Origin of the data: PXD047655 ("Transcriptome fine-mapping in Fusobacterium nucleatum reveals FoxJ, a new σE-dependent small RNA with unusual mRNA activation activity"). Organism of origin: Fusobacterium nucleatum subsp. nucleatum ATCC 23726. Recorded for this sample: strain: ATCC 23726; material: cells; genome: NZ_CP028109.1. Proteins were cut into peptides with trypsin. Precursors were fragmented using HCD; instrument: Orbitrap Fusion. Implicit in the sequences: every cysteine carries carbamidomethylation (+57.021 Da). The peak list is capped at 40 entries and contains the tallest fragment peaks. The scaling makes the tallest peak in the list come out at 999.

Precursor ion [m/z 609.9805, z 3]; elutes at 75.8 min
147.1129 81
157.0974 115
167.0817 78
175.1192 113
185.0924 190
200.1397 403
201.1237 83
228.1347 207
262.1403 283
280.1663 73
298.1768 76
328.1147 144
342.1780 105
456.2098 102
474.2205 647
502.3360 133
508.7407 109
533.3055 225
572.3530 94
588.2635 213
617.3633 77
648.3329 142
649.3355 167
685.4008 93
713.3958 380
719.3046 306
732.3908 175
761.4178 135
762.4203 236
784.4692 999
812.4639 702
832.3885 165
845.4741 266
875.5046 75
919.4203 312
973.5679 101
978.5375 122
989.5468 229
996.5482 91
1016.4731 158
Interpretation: GTIIRDGVPSIMNPDDK
Conf.: 99%
Modified residues: none; Molecular formula: C77H130N22O27S; Monoisotopic mass: 1826.9196 Da; Share of listed intensity explained: 66%; Bonds covered: 9 of 16; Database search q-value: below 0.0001; Order not shown by the fragments: G1-G7, P14-D15
Peaks accounted for: y1 147.1129, internal GV 157.0974, internal PS-18 167.0817, internal PS 185.0924, internal SI 201.1237, y2 262.1403, internal PSI-18 280.1663, internal PSI 298.1768, internal PDD 328.1147, y4-18 456.2098, y4 474.2205, y9^2+ 508.7407, y5 588.2635, a7 685.4008, b7 713.3958, y6 719.3046, a8 784.4692, b8 812.4639, y7 832.3885, y8 919.4203, b10-18 978.5375, b10 996.5482, y9 1016.4731